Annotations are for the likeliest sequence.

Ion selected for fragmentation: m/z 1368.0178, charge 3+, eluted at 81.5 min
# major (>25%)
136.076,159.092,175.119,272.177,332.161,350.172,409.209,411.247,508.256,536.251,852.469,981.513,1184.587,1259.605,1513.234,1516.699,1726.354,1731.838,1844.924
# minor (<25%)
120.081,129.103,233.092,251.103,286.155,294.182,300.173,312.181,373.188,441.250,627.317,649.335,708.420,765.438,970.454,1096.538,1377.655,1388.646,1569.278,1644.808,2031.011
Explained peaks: {"y1 +R": 175.119, "y2 +H": 312.181, "y3 +V": 411.247, "y6 +PSI": 708.420, "y7 +G": 765.438, "y8 +S": 852.469, "y9 +E": 981.513, "y10 +D": 1096.538, "y11 +Y": 1259.605, "y12 +E": 1388.646, "y13 +Q": 1516.699, "y14 +K": 1644.808, "y15 +S": 1731.838, "y16 +I": 1844.924, "y17 +W": 2031.011, "b2 +YS": 251.103, "b3 +V": 350.172, "b4 +W": 536.251, "b2-H2O": 233.092, "b3-H2O": 332.161, "a4": 508.256, "internal-WI-CO": 272.177, "internal-VW": 286.155, "internal-WI": 300.173, "internal-SVW": 373.188, "Imm-F": 120.081, "Imm-Y": 136.076, "Imm-W": 159.092}
Candidate: YSVWVGGSILASLSTFQQM[Oxidation]WISKQEYDESGPSIVHR [75%] or YSVW[Oxidation]VGGSILASLSTFQQMWISKQEYDESGPSIVHR [15%]
Neutral mass: 4101.032 Da

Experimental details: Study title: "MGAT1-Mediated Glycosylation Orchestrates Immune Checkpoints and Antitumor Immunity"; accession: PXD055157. Sampled organism(s): Homo sapiens. The sample: strain: MDA-MB-468; material: cell lysate; extract: anti-Flag immunopurification, on-bead digest. The protease here was trypsin. Tandem mass spectra were obtained on Q Exactive Plus by means of HCD fragmentation.